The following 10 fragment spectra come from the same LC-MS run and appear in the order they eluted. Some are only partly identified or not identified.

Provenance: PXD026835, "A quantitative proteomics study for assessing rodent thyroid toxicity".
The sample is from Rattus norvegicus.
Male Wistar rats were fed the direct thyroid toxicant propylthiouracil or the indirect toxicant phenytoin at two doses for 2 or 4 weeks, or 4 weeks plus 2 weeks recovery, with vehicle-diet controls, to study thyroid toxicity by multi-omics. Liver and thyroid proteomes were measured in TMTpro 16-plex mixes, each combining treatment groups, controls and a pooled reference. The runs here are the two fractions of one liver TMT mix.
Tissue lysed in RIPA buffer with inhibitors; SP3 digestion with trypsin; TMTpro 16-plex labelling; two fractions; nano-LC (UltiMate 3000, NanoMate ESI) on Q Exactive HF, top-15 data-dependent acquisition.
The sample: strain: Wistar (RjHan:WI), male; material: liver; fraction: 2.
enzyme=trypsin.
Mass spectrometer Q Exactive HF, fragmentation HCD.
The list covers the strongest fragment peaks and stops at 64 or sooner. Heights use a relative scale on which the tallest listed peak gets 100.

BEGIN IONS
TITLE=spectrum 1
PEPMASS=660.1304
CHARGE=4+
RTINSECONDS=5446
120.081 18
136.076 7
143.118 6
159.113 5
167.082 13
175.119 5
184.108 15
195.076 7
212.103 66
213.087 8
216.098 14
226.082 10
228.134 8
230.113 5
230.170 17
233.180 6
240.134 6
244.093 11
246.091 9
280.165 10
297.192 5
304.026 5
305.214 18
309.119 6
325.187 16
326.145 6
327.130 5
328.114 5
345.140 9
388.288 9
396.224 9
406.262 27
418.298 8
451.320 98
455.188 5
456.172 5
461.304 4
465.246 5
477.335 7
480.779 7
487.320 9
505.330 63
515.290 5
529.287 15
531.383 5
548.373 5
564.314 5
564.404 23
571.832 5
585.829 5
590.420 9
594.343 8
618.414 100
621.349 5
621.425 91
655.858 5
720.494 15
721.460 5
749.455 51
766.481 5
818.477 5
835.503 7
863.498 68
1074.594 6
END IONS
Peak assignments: 451.320 y1 +K[+304.2071] | 564.404 y2 +L | 621.425 y3 +G | 720.494 y4 +V | 406.262 b1 +[+304.2071]-T | 505.330 b2 +V | 618.414 b3 +L | 749.455 b4 +M | 863.498 b5 +N | 1074.594 b7 +PN | 487.320 b2-H2O | 477.335 a2 | 590.420 a3 | 721.460 a4 | 835.503 a5 | 184.108 int NP-CO | 212.103 int NP | 216.098 int TN | 226.082 int NE-H2O | 228.134 int NI | 230.113 int QT | 244.093 int NE | 246.091 int MN | 325.187 int PNI | 326.145 int NPN | 327.130 int TNE-H2O | 345.140 int TNE | 396.224 int PNIA | 305.214 intact tag
Top hit: [+304.2071]-TVLMNPNIASVQTNEVGLK[+304.2071] picked at isotope +1
Conf.: 99%
Next best: nothing close
Backbone bonds with an ion: 10 of 18
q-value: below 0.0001
Protein: Carbamoyl-phosphate synthase [ammonia], mitochondrial (Cps1, P07756)
Protein positions: 459-477

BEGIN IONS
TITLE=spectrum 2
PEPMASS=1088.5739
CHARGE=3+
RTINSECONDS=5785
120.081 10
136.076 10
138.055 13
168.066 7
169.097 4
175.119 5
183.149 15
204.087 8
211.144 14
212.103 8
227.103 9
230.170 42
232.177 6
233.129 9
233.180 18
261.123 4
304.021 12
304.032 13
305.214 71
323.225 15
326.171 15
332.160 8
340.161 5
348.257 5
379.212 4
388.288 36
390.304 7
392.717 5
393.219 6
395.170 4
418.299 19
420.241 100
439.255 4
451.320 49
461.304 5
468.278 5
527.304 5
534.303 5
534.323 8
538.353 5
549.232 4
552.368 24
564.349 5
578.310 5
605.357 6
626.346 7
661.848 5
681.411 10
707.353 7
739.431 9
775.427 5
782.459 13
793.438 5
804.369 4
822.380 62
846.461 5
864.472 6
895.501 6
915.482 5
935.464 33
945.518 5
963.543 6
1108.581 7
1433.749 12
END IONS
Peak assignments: 451.320 y1 +K[+304.2071] | 552.368 y2 +T | 681.411 y3 +E | 782.459 y4 +T | 945.518 y5 +Y | 1108.581 y6 +Y | 1433.749 y9 +PID | 420.241 b1 +[+304.2071]-N[+0.9840] | 578.310 b3 +GT | 707.353 b4 +E | 822.380 b5 +D | 935.464 b6 +L | 915.482 b11++ | 804.369 b5-H2O | 183.149 int LP-CO | 211.144 int LP | 233.129 int PY-CO | 261.123 int PY | 326.171 int DLP | 332.160 int PYA | 564.349 int MK[+304.2071] | 895.501 int PYAMK[+304.2071] | 136.076 imm(Y) | 305.214 intact tag
Top hit: [+304.2071]-N[+0.9840]GTEDLPYAMK[+304.2071]PIDYYTETK[+304.2071] picked at isotope +1
Conf.: 90%
Next best: nothing close
Backbone bonds with an ion: 12 of 19
Protein: Sterol-4-alpha-carboxylate 3-dehydrogenase, decarboxylating (Nsdhl, Q5PPL3)
Protein positions: 146-165

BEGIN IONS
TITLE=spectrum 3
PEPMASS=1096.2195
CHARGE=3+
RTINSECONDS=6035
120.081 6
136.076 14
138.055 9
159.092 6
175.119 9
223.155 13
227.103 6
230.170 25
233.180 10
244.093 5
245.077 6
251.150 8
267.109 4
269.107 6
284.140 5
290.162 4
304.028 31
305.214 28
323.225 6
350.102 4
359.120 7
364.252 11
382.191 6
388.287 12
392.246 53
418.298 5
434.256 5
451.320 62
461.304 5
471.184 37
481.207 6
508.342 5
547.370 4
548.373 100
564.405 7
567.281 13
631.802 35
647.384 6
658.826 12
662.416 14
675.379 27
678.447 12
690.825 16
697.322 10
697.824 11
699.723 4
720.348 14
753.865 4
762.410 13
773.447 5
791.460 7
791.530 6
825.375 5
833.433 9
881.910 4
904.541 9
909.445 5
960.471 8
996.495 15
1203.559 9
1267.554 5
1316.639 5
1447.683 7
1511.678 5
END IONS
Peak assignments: 451.320 y1 +K[+304.2071] | 548.373 y2 +P | 662.416 y3 +N | 791.460 y4 +E | 904.541 y5 +L | 392.246 b1 +[+304.2071]-S | 675.379 b3 +PW | 762.410 b4 +S | 909.445 b5 +M[+15.9949] | 1267.554 b8 +DEN | 1511.678 b10 +LM | 773.447 y4-H2O | 960.471 b6-CH4SO | 1203.559 b8-CH4SO | 1316.639 b9-CH4SO | 1447.683 b10-CH4SO | 364.252 a1 | 461.304 a2 | 647.384 a3 | 223.155 int HI-CO | 244.093 int EN | 245.077 int DE | 251.150 int HI | 269.107 int MH | 284.140 int PW | 350.102 int SM[+15.9949]D | 359.120 int DEN | 382.191 int LMH | 136.076 imm(Y) | 159.092 imm(W) | 305.214 intact tag
Top hit: [+304.2071]-SPWSM[+15.9949]DENLMHISYEAGILENPK[+304.2071] picked at isotope +1
Conf.: 99%
Next best: nothing close
Backbone bonds with an ion: 11 of 22
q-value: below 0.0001
Protein: Argininosuccinate synthase (Ass1, P09034)
Protein positions: 177-199

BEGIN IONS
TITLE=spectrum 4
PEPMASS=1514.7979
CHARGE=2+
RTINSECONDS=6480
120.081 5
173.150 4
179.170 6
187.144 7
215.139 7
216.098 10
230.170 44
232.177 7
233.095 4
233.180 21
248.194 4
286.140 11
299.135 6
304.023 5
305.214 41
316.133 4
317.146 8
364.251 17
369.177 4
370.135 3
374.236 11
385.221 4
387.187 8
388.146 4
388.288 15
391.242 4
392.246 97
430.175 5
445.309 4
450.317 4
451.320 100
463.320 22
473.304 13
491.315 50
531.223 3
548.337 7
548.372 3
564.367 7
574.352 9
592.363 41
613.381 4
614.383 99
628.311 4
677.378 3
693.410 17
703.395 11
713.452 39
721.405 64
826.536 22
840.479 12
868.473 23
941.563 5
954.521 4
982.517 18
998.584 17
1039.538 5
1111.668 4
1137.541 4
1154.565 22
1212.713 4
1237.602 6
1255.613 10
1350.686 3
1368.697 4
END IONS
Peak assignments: 451.320 y1 +K[+304.2071] | 614.383 y2 +Y | 713.452 y3 +V | 826.536 y4 +I | 941.563 y5 +D | 998.584 y6 +G | 1111.668 y7 +L | 1212.713 y8 +T | 392.246 b1 +[+304.2071]-S | 491.315 b2 +V | 592.363 b3 +T | 721.405 b4 +E | 868.473 b5 +F | 982.517 b6 +N | 1039.538 b7 +G | 1154.565 b8 +D | 1255.613 b9 +T | 1368.697 b10 +I | 473.304 b2-H2O | 574.352 b3-H2O | 703.395 b4-H2O | 1137.541 b8-NH3 | 1237.602 b9-H2O | 1350.686 b10-H2O | 364.251 a1 | 463.320 a2 | 564.367 a3 | 693.410 a4 | 840.479 a5 | 954.521 a6 | 187.144 int TI-CO | 215.139 int TI | 216.098 int TN | 233.095 int TM | 286.140 int LGD | 299.135 int TNT-H2O | 317.146 int TNT | 387.187 int GDTI | 388.146 int NGDT | 120.081 imm(F) | 305.214 intact tag
Top hit: [+304.2071]-SVTEFNGDTITNTMTLGDIVYK[+304.2071] picked at isotope +1
Conf.: 99%
Next best: nothing close
Backbone bonds with an ion: 18 of 21
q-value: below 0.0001
Protein: Fatty acid-binding protein, liver (Fabp1, P02692)
Protein positions: 100-121

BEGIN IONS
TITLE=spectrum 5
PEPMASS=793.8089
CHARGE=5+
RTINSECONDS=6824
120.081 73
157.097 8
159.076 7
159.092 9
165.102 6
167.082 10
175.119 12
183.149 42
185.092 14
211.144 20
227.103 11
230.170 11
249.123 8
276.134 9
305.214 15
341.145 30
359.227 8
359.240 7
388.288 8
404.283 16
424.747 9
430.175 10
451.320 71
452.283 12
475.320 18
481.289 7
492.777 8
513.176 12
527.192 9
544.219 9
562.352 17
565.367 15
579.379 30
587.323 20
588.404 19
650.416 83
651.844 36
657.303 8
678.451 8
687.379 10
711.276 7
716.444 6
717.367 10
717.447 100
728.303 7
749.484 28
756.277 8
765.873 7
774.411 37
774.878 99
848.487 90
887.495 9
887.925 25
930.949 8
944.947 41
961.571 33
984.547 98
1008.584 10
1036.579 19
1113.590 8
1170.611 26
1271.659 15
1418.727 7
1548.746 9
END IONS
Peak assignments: 451.320 y1 +K[+304.2071] | 579.379 y2 +Q | 650.416 y3 +A | 749.484 y4 +V | 452.283 b1 +[+304.2071]-F | 565.367 b2 +I | 678.451 b3 +L | 1036.579 b6 +DGW | 587.323 b7++ +H | 651.844 b8++ +E | 717.367 b9++ +M | 1548.746 b10 +D | 774.878 b10++ | 887.925 b12++ +PE | 944.947 b13++ +N | 562.352 y2-NH3 | 765.873 b10-H2O++ | 1008.584 a6 | 157.097 int PS-CO | 167.082 int PS-H2O | 183.149 int PL-CO | 185.092 int PS | 211.144 int PL | 227.103 int PE | 276.134 int FQ | 341.145 int PEN | 430.175 int PSMN | 513.176 int HEMD | 544.219 int PSMNN | 657.303 int PSMNNL | 120.081 imm(F) | 159.092 imm(W) | 305.214 intact tag
Top hit: [+304.2071]-FILDGWHEMDPENPLFQPSPSMNNLVAQK[+304.2071] picked at isotope +2
Conf.: 95%
Next best: nothing close
Backbone bonds with an ion: 14 of 28
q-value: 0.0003

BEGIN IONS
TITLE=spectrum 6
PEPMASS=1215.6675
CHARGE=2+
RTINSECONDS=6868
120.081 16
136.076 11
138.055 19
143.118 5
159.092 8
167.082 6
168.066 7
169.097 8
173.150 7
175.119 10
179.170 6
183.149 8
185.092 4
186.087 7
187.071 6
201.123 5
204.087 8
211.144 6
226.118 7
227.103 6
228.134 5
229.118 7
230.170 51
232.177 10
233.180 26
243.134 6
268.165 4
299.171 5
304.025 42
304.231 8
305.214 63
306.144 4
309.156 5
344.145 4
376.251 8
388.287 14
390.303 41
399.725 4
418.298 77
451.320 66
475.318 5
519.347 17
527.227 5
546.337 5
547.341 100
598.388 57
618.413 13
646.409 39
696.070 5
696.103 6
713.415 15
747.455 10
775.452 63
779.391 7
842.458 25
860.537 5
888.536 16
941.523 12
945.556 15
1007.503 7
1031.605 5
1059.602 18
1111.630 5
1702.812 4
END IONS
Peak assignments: 451.320 y1 +K[+304.2071] | 598.388 y2 +F | 713.415 y3 +D | 842.458 y4 +E | 941.523 y5 +V | 1111.630 y7 +GL | 418.298 b1 +[+304.2071]-L | 547.341 b2 +E | 646.409 b3 +V | 775.452 b4 +E | 888.536 b5 +L | 945.556 b6 +G | 1059.602 b7 +N | 390.303 a1 | 519.347 a2 | 618.413 a3 | 747.455 a4 | 860.537 a5 | 1031.605 a7 | 186.087 int QG | 201.123 int EV-CO | 229.118 int EV | 243.134 int EL | 299.171 int QGL | 344.145 int VED | 120.081 imm(F) | 305.214 intact tag
Top hit: [+304.2071]-LEVELGNMQGLVEDFK[+304.2071] picked at isotope +1
Conf.: 99%
Next best: nothing close
Backbone bonds with an ion: 13 of 15
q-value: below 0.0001
Protein: Keratin, type II cytoskeletal 8 (Krt8, Q10758)
Protein positions: 161-176

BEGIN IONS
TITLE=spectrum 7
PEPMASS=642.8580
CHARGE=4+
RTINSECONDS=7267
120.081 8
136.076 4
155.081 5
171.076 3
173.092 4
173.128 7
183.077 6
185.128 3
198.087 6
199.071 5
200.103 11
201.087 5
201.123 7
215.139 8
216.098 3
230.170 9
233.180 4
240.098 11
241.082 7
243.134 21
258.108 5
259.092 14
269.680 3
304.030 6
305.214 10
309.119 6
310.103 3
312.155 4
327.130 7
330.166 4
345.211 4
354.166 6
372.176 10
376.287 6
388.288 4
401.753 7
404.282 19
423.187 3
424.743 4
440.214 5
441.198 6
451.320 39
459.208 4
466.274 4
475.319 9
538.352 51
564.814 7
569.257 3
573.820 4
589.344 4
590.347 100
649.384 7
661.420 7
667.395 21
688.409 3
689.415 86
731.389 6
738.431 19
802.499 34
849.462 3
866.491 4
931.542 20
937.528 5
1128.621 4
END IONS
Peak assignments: 451.320 y1 +K[+304.2071] | 538.352 y2 +S | 269.680 y2++ | 667.395 y3 +E | 738.431 y4 +A | 866.491 y5 +Q | 937.528 y6 +A | 404.282 b1 +[+304.2071]-V | 475.319 b2 +A | 590.347 b3 +D | 689.415 b4 +V | 802.499 b5 +L | 931.542 b6 +E | 649.384 y3-H2O | 849.462 y5-NH3 | 424.743 y5-H2O++ | 1128.621 b8-H2O | 376.287 a1 | 661.420 a4 | 173.092 int AE-CO | 173.128 int SL-CO | 183.077 int AE-H2O | 185.128 int LA | 198.087 int QS-H2O | 200.103 int AQ | 201.087 int AE | 201.123 int SL | 215.139 int LE-CO | 216.098 int QS | 240.098 int EQ-H2O | 241.082 int EE-H2O | 243.134 int LE | 258.108 int EQ | 259.092 int EE | 312.155 int SLE-H2O | 330.166 int SLE | 354.166 int LEE-H2O | 372.176 int LEE | 459.208 int SLEE | 305.214 intact tag
Top hit: [+304.2071]-VADVLEQSLEELAQAESK[+304.2071] picked at isotope +1
Conf.: 99%
Next best: nothing close
Backbone bonds with an ion: 12 of 17
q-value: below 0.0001

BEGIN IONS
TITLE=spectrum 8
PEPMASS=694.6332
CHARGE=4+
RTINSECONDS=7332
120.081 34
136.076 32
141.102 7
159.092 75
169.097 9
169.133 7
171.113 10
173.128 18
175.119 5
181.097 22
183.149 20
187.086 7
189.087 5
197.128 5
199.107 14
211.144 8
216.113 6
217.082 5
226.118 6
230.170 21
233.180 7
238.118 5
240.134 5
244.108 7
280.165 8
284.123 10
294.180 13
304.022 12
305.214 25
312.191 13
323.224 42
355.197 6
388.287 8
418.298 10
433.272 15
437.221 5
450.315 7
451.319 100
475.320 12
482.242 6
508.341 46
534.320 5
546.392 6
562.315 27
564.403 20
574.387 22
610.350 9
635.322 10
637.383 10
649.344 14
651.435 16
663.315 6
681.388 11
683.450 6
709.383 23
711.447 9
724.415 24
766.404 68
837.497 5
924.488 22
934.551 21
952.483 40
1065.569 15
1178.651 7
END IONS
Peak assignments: 451.319 y1 +K[+304.2071] | 508.341 y2 +G | 637.383 y3 +E | 724.415 y4 +S | 837.497 y5 +L | 934.551 y6 +P | 433.272 b1 +[+304.2071]-Q | 562.315 b2 +E | 709.383 b3 +F | 766.404 b4 +G | 952.483 b5 +W | 1065.569 b6 +I | 1178.651 b7 +I | 534.320 a2 | 681.388 a3 | 924.488 a5 | 171.113 int PT-CO | 181.097 int PT-H2O | 183.149 int IP-CO | 189.087 int SE-CO | 199.107 int PT | 211.144 int IP | 216.113 int GW-CO | 217.082 int SE | 244.108 int GW | 294.180 int IPT-H2O | 312.191 int IPT | 663.315 int PTLMGY | 120.081 imm(F) | 136.076 imm(Y) | 159.092 imm(W) | 305.214 intact tag
Top hit: [+304.2071]-QEFGWIIPTLMGYPLSEGK[+304.2071] picked at isotope +1
Conf.: 99%
Next best: nothing close
Backbone bonds with an ion: 13 of 18
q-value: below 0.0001
Protein: Carboxylesterase 1D (Ces1d, P16303)
Protein positions: 352-370

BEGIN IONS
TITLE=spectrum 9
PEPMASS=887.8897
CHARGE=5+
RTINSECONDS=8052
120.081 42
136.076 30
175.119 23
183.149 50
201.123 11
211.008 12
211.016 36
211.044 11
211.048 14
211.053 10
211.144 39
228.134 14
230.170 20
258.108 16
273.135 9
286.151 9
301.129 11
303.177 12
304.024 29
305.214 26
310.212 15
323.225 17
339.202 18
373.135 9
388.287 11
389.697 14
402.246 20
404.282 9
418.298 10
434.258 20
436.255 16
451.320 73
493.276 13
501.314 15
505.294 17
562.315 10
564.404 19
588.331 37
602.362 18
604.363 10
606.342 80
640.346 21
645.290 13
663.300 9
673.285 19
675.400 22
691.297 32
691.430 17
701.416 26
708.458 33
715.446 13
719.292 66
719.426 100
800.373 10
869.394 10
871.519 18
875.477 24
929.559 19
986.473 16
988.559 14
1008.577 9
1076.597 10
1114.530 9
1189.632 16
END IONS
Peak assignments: 451.320 y1 +K[+304.2071] | 564.404 y2 +L | 708.458 y4 +GS | 871.519 y5 +Y | 1008.577 y6 +H | 434.258 b1 +[+304.2071]-E | 505.294 b2 +A | 606.342 b3 +T | 719.426 b4 +I | 929.559 b6 +PI | 691.430 y4-NH3 | 588.331 b3-H2O | 701.416 b4-H2O | 310.212 int PIV | 339.202 int PIQ | 136.076 imm(Y) | 305.214 intact tag
Top hit: [+304.2071]-EATIPIVN[+0.9840]GLSDLYHPIQILADYLTLQEHYGSLK[+304.2071] picked at isotope +1
Conf.: 80%
Next best: nothing close

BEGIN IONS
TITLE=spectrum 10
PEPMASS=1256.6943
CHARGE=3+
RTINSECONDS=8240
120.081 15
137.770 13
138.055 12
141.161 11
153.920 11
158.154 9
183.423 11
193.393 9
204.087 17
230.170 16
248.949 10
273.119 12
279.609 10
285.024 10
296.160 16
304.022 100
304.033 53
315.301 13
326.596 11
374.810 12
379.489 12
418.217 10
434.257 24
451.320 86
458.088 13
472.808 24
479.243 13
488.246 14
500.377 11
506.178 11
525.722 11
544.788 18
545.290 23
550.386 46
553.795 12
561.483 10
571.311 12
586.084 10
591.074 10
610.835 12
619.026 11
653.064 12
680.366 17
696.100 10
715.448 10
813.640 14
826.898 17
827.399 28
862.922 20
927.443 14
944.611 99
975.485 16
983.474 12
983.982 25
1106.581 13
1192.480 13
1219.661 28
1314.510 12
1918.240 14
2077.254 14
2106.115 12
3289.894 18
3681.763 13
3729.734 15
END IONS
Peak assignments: 451.320 y1 +K[+304.2071] | 550.386 y2 +V | 944.611 y6 | 472.808 y6++ | 434.257 b1 +[+304.2071]-E | 571.311 b2 +H | 1106.581 b7 | 553.795 b7++ | 1219.661 b8 +L | 826.898 b12++ | 983.474 b15++ +AEL | 975.485 b6-H2O | 488.246 b6-H2O++ | 544.788 b7-H2O++ | 296.160 int PPT | 120.081 imm(F) | 545.290 b7-H2O++ isotope | 827.399 b12++ isotope | 983.982 b15++ isotope
Top hit: [+304.2071]-EHTFSSLLC[+57.0215]ASDAELSETLSLLLPPTVVK[+304.2071] picked at isotope +2
Conf.: 90%
Next best: nothing close
Backbone bonds with an ion: 9 of 28
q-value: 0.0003